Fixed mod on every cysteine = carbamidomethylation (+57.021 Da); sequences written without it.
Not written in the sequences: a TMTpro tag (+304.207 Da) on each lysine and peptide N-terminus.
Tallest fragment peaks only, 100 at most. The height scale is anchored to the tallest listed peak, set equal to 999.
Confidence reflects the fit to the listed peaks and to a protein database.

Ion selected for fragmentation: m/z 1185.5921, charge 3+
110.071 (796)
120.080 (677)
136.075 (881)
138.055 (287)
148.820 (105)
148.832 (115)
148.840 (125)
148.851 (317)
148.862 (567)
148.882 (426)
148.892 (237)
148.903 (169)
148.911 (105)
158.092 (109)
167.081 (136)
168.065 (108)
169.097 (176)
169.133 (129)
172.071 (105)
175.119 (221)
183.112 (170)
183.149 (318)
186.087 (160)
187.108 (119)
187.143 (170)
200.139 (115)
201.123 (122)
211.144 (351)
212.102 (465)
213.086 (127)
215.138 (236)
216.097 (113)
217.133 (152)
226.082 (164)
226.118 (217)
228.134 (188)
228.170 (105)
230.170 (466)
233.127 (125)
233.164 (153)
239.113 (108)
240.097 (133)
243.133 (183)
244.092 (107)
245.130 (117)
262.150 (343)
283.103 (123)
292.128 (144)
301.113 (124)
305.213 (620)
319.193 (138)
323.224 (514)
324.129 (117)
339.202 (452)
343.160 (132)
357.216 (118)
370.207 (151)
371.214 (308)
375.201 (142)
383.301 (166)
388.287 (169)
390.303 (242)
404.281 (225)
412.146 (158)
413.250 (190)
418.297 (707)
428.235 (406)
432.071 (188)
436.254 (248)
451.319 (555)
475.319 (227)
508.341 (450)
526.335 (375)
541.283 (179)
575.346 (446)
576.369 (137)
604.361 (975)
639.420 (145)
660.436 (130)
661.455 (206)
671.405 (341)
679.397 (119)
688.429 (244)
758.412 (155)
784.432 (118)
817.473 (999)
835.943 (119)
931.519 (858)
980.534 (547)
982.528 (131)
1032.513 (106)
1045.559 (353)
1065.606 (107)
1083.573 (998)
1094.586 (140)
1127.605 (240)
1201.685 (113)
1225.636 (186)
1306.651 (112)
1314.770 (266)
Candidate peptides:
- VGNIEYFGMGGYYGFPLQYYPYYGK (90%)
Formula: C161[13C]14H238N30[15N]4O43S
Theoretical neutral mass: 3553.7554 Da
Precursor mass error: -0.3 ppm
Share of listed intensity explained: 29%
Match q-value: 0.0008
Source protein: Sodium/potassium-transporting ATPase subunit beta-1 (Atp1b1, P14094)
Residues: 225-249
Fragment ions:
451.32 → y1 +K
508.34 → y2 +G
671.41 → y3 +Y
931.52 → y5 +PY
1094.59 → y6 +Y
404.28 → b1 +V
575.35 → b3 +GN
688.43 → b4 +I
817.47 → b5 +E
980.53 → b6 +Y
1127.61 → b7 +F
660.44 → a4
339.20 → internal PLQ
120.08 → immonium F
136.08 → immonium Y
305.21 → whole tag

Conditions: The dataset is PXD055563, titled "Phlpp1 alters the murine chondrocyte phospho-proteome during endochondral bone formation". Species of origin: Mus musculus. The sample: material: chondrocytes; extract: total protein (unenriched); fraction: 09. Enzyme: trypsin. Spectra were acquired on Orbitrap Fusion Lumos.